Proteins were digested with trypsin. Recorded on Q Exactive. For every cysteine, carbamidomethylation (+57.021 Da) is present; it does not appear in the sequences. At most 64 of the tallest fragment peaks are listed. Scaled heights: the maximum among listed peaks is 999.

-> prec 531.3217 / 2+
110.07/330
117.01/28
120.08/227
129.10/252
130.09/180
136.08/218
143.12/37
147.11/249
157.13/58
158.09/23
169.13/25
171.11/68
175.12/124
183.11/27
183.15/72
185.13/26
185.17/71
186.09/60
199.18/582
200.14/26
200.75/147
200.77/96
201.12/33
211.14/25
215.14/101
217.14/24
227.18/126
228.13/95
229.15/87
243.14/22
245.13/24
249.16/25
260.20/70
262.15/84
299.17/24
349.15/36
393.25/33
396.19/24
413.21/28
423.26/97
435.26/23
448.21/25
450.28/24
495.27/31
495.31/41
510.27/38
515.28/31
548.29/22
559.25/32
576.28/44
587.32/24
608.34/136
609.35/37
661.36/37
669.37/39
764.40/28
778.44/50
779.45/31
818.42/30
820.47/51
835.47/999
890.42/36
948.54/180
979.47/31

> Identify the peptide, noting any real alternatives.
LLGGLGQYLK - 99%

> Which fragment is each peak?
835.47 y8, 199.18 a2, 129.10 y1-18, 147.11 y1, 136.08 imm Y, 948.54 y9, 130.09 y1-17, 608.34 y5, 227.18 b2, 423.26 y3, 228.13 internal-LGG, 260.20 y2, 171.11 internal-LG, 186.09 internal-GQ, 778.44 y7, 143.12 internal-LG-28, 349.15 internal-GQY, 818.42 y8-17, 299.17 internal-LGQ, 158.09 internal-GQ-28

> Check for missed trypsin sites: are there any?
No, none.

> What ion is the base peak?
m/z 835.47, ion y8, the last 8 residues (GGLGQYLK), charge 1+.

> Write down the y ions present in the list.
y1, y2, y3, y5, y7, y8 and y9.